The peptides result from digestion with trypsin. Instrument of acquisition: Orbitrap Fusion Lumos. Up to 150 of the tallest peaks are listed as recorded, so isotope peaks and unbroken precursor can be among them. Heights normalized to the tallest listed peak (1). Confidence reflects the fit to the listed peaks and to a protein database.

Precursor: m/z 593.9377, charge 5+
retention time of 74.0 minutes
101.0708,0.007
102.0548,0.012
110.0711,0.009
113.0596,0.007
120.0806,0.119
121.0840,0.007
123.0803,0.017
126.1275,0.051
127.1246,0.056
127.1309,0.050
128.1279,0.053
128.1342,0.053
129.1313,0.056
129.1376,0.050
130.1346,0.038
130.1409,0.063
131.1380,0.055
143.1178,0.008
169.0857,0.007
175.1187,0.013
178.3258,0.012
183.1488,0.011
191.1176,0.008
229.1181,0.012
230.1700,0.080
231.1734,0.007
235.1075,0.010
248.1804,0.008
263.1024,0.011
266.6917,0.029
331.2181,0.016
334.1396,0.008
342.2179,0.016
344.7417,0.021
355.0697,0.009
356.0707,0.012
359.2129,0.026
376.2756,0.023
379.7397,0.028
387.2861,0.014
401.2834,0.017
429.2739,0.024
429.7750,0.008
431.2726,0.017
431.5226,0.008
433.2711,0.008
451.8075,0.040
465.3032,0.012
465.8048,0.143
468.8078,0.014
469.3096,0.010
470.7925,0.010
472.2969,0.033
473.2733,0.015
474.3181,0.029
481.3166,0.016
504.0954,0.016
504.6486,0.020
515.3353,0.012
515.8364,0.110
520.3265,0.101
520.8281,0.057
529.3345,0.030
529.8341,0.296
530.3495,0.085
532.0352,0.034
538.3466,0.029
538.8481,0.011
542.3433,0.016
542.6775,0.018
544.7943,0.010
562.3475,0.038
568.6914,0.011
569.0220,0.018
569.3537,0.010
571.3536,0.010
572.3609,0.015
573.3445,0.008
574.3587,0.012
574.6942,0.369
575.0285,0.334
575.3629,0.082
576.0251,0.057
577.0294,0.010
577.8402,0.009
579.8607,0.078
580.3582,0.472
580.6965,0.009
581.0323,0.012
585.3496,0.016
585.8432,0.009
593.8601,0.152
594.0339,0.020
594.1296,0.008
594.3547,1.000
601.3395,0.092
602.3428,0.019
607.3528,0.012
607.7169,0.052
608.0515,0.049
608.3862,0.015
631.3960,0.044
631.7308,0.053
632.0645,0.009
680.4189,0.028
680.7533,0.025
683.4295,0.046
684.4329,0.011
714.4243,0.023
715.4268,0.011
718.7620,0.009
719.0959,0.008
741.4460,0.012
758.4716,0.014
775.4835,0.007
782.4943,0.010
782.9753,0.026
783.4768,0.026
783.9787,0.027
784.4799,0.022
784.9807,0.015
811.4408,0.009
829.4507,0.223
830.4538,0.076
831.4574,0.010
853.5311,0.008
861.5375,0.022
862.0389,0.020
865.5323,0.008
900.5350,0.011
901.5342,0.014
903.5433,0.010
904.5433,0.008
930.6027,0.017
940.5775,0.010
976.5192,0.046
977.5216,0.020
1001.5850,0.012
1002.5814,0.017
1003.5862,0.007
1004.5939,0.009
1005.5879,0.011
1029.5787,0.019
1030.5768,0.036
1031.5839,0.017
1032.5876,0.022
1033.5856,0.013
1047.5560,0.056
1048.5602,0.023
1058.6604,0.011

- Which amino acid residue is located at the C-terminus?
  R (arginine).

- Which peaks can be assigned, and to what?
  Imm-E 102.0548; Imm-F 120.0806; Imm-F iso1 121.0840; tag reporter 126.1275; tag reporter 127.1246; tag reporter 127.1309; tag reporter 128.1279; tag reporter 128.1342; tag reporter 129.1313; tag reporter 129.1376; tag reporter 130.1346; tag reporter 130.1409; tag reporter 131.1380; y1 175.1187; tag ion 230.1700; tag ion iso1 231.1734; y2(2+) 266.6917; int DFA 334.1396; b1 359.2129; y4(2+) 379.7397; y5(2+) 429.2739; y5(2+) iso1 429.7750; y6-98(2+) 470.7925; b2 472.2969; y7-98(2+) 520.3265; y7-98(2+) iso1 520.8281; int K[TMT6plex]DV 572.3609; a3 573.3445; y8-98(2+) 577.8402; b3 601.3395; b3 iso1 602.3428; y11(3+) 607.3528; int PLK[TMT6plex]D 683.4295; int PLK[TMT6plex]D iso1 684.4329; b4 714.4243; b4 iso1 715.4268; y4-17 741.4460; y4 758.4716; int PLK[TMT6plex]DV 782.4943; b5-18 811.4408; b5 829.4507; b5 iso1 830.4538; b5 iso2 831.4574; y11-98(2+) 861.5375; y11-98(2+) iso1 862.0389; y6-98 940.5775; b6 976.5192; b6 iso1 977.5216; b7 1047.5560; b7 iso1 1048.5602

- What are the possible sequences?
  {"[TMT6plex]-EIELDFAVPLK[TMT6plex]DVT[Phospho]VPEK[TMT6plex]R": 0.99}

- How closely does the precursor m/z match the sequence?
  By calculation the m/z is 593.9382, which means an error of -0.8 ppm.

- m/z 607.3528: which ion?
  The ion observed at m/z 607.3528 is y11(3+). It represents the last 11 residues (PLKDVTVPEKR), charge 3+.